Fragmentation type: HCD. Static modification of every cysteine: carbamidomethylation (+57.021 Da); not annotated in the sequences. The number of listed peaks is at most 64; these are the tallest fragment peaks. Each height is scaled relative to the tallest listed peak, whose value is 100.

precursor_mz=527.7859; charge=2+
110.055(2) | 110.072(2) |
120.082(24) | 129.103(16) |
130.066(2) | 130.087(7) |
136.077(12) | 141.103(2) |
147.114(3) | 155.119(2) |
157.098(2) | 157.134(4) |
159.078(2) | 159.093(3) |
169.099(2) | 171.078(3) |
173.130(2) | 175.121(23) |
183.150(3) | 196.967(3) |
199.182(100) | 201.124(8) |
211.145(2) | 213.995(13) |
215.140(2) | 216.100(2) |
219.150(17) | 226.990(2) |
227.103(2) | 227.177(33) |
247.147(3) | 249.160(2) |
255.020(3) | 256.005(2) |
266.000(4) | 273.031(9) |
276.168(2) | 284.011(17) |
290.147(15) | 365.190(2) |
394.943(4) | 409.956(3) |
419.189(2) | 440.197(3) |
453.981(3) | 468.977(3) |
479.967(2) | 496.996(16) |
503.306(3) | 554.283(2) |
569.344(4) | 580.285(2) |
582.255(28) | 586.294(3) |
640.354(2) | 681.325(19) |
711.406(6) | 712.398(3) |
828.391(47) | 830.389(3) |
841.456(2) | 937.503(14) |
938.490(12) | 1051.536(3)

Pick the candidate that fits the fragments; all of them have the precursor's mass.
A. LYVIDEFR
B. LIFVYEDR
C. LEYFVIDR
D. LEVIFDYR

B

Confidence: 0.99
Peaks accounted for: y1 at 175.121, y2 at 290.147, y3 at 419.189, y4 at 582.255, y5 at 681.325, y6 at 828.391, b2 at 227.177, a2 at 199.182, internal FV-CO at 219.150, internal FV at 247.147, F immonium at 120.082, Y immonium at 136.077